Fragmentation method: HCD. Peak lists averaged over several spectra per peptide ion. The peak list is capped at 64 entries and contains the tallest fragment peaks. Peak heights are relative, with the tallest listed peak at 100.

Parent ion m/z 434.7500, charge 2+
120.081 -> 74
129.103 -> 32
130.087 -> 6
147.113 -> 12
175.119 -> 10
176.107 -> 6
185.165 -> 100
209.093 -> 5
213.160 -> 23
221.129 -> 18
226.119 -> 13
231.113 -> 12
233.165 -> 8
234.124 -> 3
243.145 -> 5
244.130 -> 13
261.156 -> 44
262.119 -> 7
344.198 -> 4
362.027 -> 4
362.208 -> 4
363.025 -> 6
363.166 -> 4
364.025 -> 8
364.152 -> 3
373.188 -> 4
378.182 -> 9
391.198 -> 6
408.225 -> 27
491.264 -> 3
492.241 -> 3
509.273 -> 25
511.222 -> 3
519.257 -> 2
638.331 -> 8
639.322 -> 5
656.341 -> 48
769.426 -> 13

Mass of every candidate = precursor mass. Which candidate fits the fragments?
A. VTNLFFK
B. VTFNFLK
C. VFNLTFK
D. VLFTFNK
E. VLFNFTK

D, i.e. VLFTFNK. For the b and y ions, the match counts are 2 for A, 3 for B, 2 for C, 7 for D and 5 for E.

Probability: 99%
Marked peaks:
m/z 120.08: imm. F
m/z 129.10: y1-H2O+
m/z 130.09: y1-NH3+
m/z 147.11: y1+
m/z 185.17: a2+
m/z 213.16: b2+
m/z 234.12: FN-CO internal
m/z 243.15: y2-H2O+
m/z 244.13: y2-NH3+
m/z 261.16: y2+
m/z 262.12: FN internal
m/z 344.20: LFT-H2O internal
m/z 362.21: LFT internal
m/z 363.17: TFN internal
m/z 391.20: y3-NH3+
m/z 408.23: y3+
m/z 491.26: y4-H2O+
m/z 492.24: y4-NH3+
m/z 509.27: y4+
m/z 638.33: y5-H2O+
m/z 656.34: y5+
m/z 769.43: y6+